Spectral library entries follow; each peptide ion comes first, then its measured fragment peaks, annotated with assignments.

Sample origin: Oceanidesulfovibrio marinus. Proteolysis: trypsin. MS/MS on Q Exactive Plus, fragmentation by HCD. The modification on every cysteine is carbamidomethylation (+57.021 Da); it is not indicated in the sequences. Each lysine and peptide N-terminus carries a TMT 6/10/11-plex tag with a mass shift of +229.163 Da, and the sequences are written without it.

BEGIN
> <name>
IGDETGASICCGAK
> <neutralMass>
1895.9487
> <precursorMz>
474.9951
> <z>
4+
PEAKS
102.055  14% = imm E
110.071  5%
112.087  13%
115.087  6%
116.017  10%
116.071  6%
118.942  37%
118.948  30%
120.081  49%
133.043  36% = imm C(cam)
158.092  31%
173.128  6%
175.119  100%
178.064  9%
215.139  7%
216.098  5%
227.114  5%
230.170  51% = tag ion
245.124  47%
262.150  8%
301.243  16%
329.238  27%
343.254  8% = b1
364.194  13%
376.275  66% = y1
388.727  6%
392.192  12%
392.705  8%
400.274  7% = b2
409.220  7%
412.700  11% = y5^2
428.225  5%
443.283  63%
447.312  28% = y2
451.772  6%
454.253  6%
454.774  12%
458.267  7%
460.779  11%
462.734  9%
466.779  77%
467.272  16%
471.740  6%
504.333  47% = y3
508.287  6%
514.354  13%
515.302  41% = b3
542.349  68%
616.353  5% = a4
622.329  31%
644.344  28% = b4
661.421  6%
664.363  17% = y4
688.411  12%
689.417  59%
721.398  17%
748.451  5%
776.451  37%
792.434  43%
793.435  59%
795.445  31%
802.415  8% = b6
824.392  9% = y5
942.471  7% = b8-H2O
END
Confidence: firm

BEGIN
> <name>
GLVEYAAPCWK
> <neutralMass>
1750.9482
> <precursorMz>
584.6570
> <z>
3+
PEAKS
102.055  18% = imm E
115.087  6%
120.081  36%
136.076  100% = imm Y
159.092  3% = imm W
170.045  6%
175.119  3%
183.113  2%
187.071  22%
207.113  6% = internal YA-CO
217.097  2%
220.383  3%
221.092  5%
230.095  12% = internal PC-CO
230.170  15% = tag ion
235.107  5% = internal YA
258.090  17% = internal PC
301.207  3%
324.681  3%
345.196  2%
350.134  4%
360.199  4%
361.696  6% = y3^2
372.243  4%
372.281  2% = a2
376.275  35% = y1
396.226  3%
400.275  7% = b2
410.222  34% = y4^2
443.218  2%
445.740  2% = y5^2
499.343  8% = b3
519.312  5%
539.338  17%
558.245  2%
562.354  29% = y2
572.323  5%
628.386  39% = b4
643.360  3%
648.354  20%
686.408  4%
689.285  3%
700.383  5%
701.381  8%
703.324  3%
719.321  3%
719.391  44%
722.385  15% = y3
763.454  3% = a5
773.441  4% = b5-H2O
791.450  23% = b5
819.437  26% = y4
820.325  3%
829.425  9%
834.492  2% = a6
862.486  21% = b6
882.454  9%
933.524  13% = b7
939.476  12%
1008.618  3%
1011.631  2%
1040.523  4%
1046.511  2%
1068.519  16%
END
Confidence: firm

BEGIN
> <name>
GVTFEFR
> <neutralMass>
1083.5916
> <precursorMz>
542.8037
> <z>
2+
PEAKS
102.055  6% = imm E
110.071  3%
112.087  6% = imm R-NH3
115.087  4%
116.071  5%
120.081  33% = imm F
135.697  3%
158.092  19% = y1-NH3
175.119  63% = y1
183.149  6%
184.071  3%
188.159  3%
190.097  10%
211.144  3%
220.638  6%
220.651  4%
229.093  3%
230.170  17% = tag ion
248.180  8%
287.191  5% = b1
305.160  16% = y2-NH3
309.082  3%
314.674  12%
322.186  100% = y2
339.202  3%
358.264  5% = a2
361.210  20%
376.274  8%
377.691  3%
386.205  5%
386.259  11% = b2
391.688  4%
400.201  5%
408.714  4%
418.204  6%
465.257  4%
474.294  15%
475.343  4%
487.306  15% = b3
520.791  4%
531.287  7%
533.797  4% = p-H2O^2
576.388  5%
588.337  15%
606.380  6% = a4
611.315  5%
616.365  3% = b4-H2O
628.340  49%
634.375  19% = b4
661.349  7%
699.380  21%
702.378  16%
735.426  14% = a5
762.414  3%
763.418  53% = b5
788.429  4%
799.397  3%
808.384  4%
816.423  25%
855.431  6%
910.488  5% = b6
926.472  14%
927.470  25%
930.480  13%
END
Confidence: firm